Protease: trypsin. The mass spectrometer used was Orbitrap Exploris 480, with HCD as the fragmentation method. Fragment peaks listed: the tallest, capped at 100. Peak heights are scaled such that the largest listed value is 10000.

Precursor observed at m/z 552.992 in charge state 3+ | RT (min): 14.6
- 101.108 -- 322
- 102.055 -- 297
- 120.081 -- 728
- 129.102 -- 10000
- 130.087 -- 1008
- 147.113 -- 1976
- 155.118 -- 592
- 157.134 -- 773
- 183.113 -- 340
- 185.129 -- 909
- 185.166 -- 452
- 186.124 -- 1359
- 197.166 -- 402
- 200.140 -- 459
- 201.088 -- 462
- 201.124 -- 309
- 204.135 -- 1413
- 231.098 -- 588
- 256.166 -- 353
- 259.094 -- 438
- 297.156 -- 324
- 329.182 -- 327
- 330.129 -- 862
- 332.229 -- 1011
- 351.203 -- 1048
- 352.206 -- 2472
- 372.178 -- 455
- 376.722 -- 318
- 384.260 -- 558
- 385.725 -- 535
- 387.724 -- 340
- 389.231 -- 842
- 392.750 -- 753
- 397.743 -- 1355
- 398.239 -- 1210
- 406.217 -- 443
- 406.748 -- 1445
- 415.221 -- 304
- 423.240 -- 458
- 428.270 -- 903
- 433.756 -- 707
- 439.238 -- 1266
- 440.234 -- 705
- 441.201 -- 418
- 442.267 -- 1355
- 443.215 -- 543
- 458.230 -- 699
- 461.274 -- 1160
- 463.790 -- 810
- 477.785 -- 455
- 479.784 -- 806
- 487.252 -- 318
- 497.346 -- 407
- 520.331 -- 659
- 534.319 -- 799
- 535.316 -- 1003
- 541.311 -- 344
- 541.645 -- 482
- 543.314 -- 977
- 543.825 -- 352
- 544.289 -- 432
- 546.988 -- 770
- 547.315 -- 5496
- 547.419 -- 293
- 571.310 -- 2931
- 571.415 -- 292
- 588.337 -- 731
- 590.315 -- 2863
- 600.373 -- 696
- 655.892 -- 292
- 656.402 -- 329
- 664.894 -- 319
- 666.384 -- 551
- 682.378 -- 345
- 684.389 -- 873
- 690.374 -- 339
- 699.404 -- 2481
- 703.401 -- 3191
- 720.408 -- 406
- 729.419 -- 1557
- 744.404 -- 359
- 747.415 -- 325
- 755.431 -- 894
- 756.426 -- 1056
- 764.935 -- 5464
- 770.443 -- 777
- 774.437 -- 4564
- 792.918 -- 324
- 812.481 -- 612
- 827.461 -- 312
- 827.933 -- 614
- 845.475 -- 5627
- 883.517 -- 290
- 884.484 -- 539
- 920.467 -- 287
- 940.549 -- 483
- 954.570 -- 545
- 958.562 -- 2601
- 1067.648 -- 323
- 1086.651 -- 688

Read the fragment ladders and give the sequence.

At charge 3+, a precursor m/z of 552.992 gives a neutral mass of 1655.954 Da.

y ions, from the C-terminus, starting at water plus a proton (19.018):
y1 147.113: +128.095 = K
y3 332.229: +185.116 = maybe G + K; order not shown
y4 461.274: +129.045 = E
y5 590.315: +129.041 = E
y6 703.401: +113.086 = L/I
y7 774.437: +71.036 = A
y8 845.475: +71.038 = A
y9 958.562: +113.087 = L/I
y10 1086.651: +128.089 = K
The gap from the last y ion to the whole peptide (MH+) is 570.31, which corresponds to residues left unassigned

From a start of one proton (1.007), the b ions read from the N-terminal end:
b2 200.140: +199.133 = maybe A + K; order not shown
b3 329.182: +129.042 = E
b4 458.230: +129.048 = E
b5 571.310: +113.080 = L/I
b6 699.404: +128.094 = K
b7 812.481: +113.077 = L/I
b8 883.517: +71.036 = A
b9 954.570: +71.053 = A
b10 1067.648: +113.078 = L/I

These singly charged ions give only part of the sequence: <gap 199.133>EELKLAALEE<gap 185.116>K. L = Leu or Ile.

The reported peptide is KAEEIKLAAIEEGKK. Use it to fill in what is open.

199.133 Da is KA, whose residues add up to 199.132.
185.116 Da is GK, whose residues add up to 185.116.
Calculated mass 1655.946 Da; observed 1655.954 Da.

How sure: 0.98
Ions assigned: y1 at 147.113, y3 at 332.229, y4 at 461.274, y5 at 590.315, y6 at 703.401, y6^2 at 352.206, y7 at 774.437, y7^2 at 387.724, y8 at 845.475, y8^2 at 423.240, y9 at 958.562, y9^2 at 479.784, y10 at 1086.651, y10^2 at 543.825, y11^2 at 600.373, y12^2 at 664.894, y13^2 at 729.419, y14^2 at 764.935, b2 at 200.140, b3 at 329.182, b4 at 458.230, b5 at 571.310, b6 at 699.404, b7 at 812.481, b7^2 at 406.748, b8 at 883.517, b8^2 at 442.267, b9 at 954.570, b9^2 at 477.785, b10 at 1067.648, y1-18 at 129.102, y1-17 at 130.087, y7-18 at 756.426, y8-18 at 827.461, y9-18 at 940.549, y10-17^2 at 535.316, y12-18^2 at 655.892, y13-18^2 at 720.408, b2-17 at 183.113, b4-17 at 441.201, b6-17 at 682.378, b7-18^2 at 397.743, b7-17^2 at 398.239, b8-17^2 at 433.756, b14-17^2 at 747.415, a1 at 101.108, a5 at 543.314, precursor-18^3 at 546.988, precursor-17^3 at 547.315, int(LA-28) at 157.134, int(LA) at 185.129, int(GK) at 186.124, int(AE) at 201.088, int(EE-28) at 231.098, int(LAA) at 256.166, int(EE) at 259.094, int(AEE) at 330.129, int(EEI) at 372.178, int(KLAA) at 384.260, int(AEEI) at 443.215, imm. E at 102.055